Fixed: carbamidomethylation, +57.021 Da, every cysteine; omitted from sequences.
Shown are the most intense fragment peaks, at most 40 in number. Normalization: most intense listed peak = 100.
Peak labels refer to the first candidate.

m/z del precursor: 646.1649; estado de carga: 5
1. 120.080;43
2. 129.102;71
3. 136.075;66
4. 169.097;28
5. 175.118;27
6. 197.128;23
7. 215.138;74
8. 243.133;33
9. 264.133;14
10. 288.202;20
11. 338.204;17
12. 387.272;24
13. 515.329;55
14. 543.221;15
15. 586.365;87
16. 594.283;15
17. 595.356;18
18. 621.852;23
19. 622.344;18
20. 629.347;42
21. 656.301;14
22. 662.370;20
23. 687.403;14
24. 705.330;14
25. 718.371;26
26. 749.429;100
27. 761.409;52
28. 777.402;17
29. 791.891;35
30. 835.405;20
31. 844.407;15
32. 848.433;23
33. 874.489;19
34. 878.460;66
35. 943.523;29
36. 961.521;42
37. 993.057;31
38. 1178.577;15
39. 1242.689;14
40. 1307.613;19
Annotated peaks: 129.102 -> y(1)-18, 169.097 -> b(3)-17(2+), 595.356 -> b(6), 621.852 -> y(11)(2+), 629.347 -> b(18)(3+), 662.370 -> b(19)(3+), 761.409 -> y(6), 874.489 -> y(7), 943.523 -> b(18)(2+), 961.521 -> y(8), 993.057 -> b(19)(2+), 1242.689 -> y(11)
Peptide matches:
#1 KPQAAVKPDALKEPPSIDVPALSLDELKEK [possible, 60%]
Precursor neutral mass: 3225.788 Da

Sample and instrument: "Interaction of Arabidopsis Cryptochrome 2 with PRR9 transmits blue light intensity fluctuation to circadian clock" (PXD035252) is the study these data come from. Derived from Arabidopsis thaliana. Sample details: genotype: PRR9:PRR9-GFP transgenic; material: seedlings; treatment: blue light 40 µmol m-2 s-1; time: 5 h blue light from ZT0 (ZT5); medium: MS medium with 3% sucrose; extract: GFP-Trap immunoprecipitation of PRR9-GFP, on-bead trypsin digest. Peptides were produced with trypsin as the protease. The instrument was Orbitrap Fusion Lumos, and the fragmentation method was HCD.